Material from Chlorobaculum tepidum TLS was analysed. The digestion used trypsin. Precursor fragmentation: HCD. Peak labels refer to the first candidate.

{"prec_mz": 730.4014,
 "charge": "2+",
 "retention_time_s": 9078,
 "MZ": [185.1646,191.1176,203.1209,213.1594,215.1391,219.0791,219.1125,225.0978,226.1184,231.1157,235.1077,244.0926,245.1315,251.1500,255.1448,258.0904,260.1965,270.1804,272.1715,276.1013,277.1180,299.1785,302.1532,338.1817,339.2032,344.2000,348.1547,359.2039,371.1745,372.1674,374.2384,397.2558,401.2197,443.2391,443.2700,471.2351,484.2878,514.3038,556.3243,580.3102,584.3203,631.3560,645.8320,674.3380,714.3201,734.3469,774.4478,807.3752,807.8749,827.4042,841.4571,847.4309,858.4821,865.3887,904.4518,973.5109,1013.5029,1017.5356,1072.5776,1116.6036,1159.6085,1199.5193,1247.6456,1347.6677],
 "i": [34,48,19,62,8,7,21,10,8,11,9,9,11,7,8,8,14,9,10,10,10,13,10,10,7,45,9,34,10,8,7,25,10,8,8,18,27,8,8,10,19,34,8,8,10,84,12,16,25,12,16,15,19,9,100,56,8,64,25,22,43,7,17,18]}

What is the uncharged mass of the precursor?
1458.788 Da, obtained as 2 × (m/z − 1.00728).

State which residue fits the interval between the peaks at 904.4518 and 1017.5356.
Taking the difference yields 113.0838, in agreement with leucine or isoleucine (L/I), residue mass 113.0841.

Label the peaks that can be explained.
272.1715  y2 +PR
359.2039  y3 +S
734.3469  y6 +PYD
847.4309  y7 +I
904.4518  y8 +G
1017.5356  y9 +L
1116.6036  y10 +V
1247.6456  y11 +M
213.1594  b2 +VL
344.2000  b3 +M
443.2700  b4 +V
255.1448  y2-NH3
185.1646  a2
203.1209  int MV-CO
231.1157  int MV
245.1315  int LM
270.1804  int VLG
401.2197  int MVLG

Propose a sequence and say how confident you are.
VLMVLGIPYDSPR - firm

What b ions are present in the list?
b2, b3 and b4.

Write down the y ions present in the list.
y2, y3, y6, y7, y8, y9, y10 and y11.

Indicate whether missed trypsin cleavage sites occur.
Zero.